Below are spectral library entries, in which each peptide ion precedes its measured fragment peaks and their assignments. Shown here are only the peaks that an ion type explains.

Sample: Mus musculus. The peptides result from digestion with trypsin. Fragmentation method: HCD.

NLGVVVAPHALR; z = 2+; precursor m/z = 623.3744
* 110.071/4 = imm H
* 175.119/8 = y1
* 200.139/61 = a2
* 211.108/4 = b2-NH3
* 228.134/71 = b2
* 285.156/61 = b3
* 356.229/5 = a4
* 367.197/5 = b4-NH3
* 384.225/17 = b4
* 419.244/4 = internal PHAL
* 576.326/4 = y5-NH3
* 593.352/36 = y5
* 664.389/34 = y6
* 763.458/64 = y7
* 862.526/100 = y8
* 961.595/15 = y9
* 1018.618/67 = y10
ID confidence: very strong, 99%

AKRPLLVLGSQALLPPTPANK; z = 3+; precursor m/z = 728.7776
* 101.071/5 = imm Q
* 129.102/93 = y1-H2O
* 130.086/4 = y1-NH3
* 147.113/15 = y1
* 240.134/5 = internal LGS-H2O
* 258.146/5 = internal LGS
* 429.247/19 = y4
* 573.359/4 = b11-H2O^2
* 617.886/15 = b12^2
* 627.345/5 = y6
* 674.429/5 = b13^2
* 679.459/5 = b6
* 724.400/100 = y7
* 778.532/5 = b7
* 837.485/7 = y8
* 891.617/8 = b8
* 1021.612/6 = y10
* 1234.767/6 = b12
ID confidence: very strong, 99%